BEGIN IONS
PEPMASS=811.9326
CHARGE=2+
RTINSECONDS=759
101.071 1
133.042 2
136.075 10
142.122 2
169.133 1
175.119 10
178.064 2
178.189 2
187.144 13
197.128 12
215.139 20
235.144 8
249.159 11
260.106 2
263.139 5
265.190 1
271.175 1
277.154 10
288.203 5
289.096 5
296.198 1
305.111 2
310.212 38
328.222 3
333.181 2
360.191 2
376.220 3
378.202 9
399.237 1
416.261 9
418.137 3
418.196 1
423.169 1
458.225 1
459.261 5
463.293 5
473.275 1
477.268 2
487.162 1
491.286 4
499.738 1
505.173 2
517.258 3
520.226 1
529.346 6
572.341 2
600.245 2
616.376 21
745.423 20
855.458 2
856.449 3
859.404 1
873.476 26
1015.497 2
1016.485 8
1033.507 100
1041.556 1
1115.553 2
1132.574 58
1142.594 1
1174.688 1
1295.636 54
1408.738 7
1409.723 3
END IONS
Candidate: LTIYVC[+57.0215]QESLQLR [0.99]
Modified residues: carbamidomethylation on C6
Elemental formula: C71H119N19O22S
Precursor mass error: +0.5 ppm
Residues whose order the peaks leave open: L1-T2
Ions assigned:
- 101.071: immonium Q
- 133.042: immonium C(cam)
- 136.075: immonium Y
- 175.119: y1
- 187.144: a2
- 197.128: b2-H2O
- 215.139: b2
- 235.144: internal YV-CO
- 249.159: internal IY-CO
- 260.106: internal VC[+57.0215]
- 263.139: internal YV
- 271.175: y2-NH3
- 277.154: internal IY
- 288.203: y2
- 289.096: internal C[+57.0215]Q
- 310.212: b3-H2O
- 328.222: b3
- 360.191: internal TIY-H2O
- 376.220: internal IYV
- 378.202: internal TIY
- 399.237: y3-NH3
- 416.261: y3
- 418.137: internal C[+57.0215]QE
- 423.169: internal YVC[+57.0215]
- 458.225: internal QESL
- 463.293: a4
- 473.275: b4-H2O
- 477.268: internal TIYV
- 491.286: b4
- 505.173: internal C[+57.0215]QES
- 517.258: y8++
- 529.346: y4
- 572.341: b5-H2O
- 616.376: y5
- 745.423: y6
- 855.458: y7-H2O
- 856.449: y7-NH3
- 873.476: y7
- 1015.497: y8-H2O
- 1016.485: y8-NH3
- 1033.507: y8
- 1115.553: y9-NH3
- 1132.574: y9
- 1295.636: y10

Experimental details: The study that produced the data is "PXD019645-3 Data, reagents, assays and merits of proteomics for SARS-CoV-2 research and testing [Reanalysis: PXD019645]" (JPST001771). Sample details: material: cells. Digestion enzyme: trypsin. Mass spectrometer: Orbitrap Fusion Lumos.